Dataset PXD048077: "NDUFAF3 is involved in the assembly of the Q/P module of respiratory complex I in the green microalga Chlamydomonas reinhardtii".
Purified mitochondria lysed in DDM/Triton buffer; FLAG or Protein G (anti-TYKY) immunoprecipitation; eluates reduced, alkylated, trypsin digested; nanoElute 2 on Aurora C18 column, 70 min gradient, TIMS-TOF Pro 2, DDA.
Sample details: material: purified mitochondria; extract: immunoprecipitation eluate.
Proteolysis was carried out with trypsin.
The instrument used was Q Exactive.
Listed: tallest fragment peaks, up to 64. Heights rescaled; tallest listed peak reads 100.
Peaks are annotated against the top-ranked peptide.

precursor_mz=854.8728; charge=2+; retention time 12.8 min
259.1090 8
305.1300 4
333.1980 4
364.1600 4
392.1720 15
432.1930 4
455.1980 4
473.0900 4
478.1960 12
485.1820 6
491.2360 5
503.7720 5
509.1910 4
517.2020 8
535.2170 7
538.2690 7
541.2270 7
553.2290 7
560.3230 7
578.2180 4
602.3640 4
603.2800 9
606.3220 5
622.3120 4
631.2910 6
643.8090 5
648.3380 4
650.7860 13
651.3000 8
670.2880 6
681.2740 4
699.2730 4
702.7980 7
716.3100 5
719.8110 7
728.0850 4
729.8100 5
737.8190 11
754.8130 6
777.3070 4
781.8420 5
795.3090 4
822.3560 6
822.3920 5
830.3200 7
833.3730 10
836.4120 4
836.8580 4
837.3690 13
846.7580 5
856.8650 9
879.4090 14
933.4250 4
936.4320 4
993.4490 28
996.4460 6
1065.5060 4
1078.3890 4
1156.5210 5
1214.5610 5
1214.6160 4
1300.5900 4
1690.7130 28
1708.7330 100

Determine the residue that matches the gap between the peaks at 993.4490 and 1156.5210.
The gap amounts to 163.0720; the matching residue is tyrosine (Y) at residue mass 163.0633.

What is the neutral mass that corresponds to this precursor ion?
Multiplying (m/z − 1.00728) by 2 gives a neutral mass of 1707.731 Da.

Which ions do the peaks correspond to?
392.17 [y3 +C(cam)GR] | 491.24 [y4 +V] | 822.39 [y7 +SSR(cit)] | 879.41 [y8 +G] | 936.43 [y9 +G] | 993.45 [y10 +G] | 1156.52 [y11 +Y] | 1300.59 [y13 +SG] | 650.79 [y13²⁺] | 737.82 [y15²⁺ +SS] | 553.23 [b6] | 830.32 [b9 +YGG] | 631.29 [y5-NH3] | 478.20 [b5-H2O] | 535.22 [b6-H2O] | 1708.73 [p]

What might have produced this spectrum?
  FSSSSGYGGGSSR(cit)VC(cam)GR (very likely, 90%)

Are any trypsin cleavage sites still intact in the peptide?
No missed sites.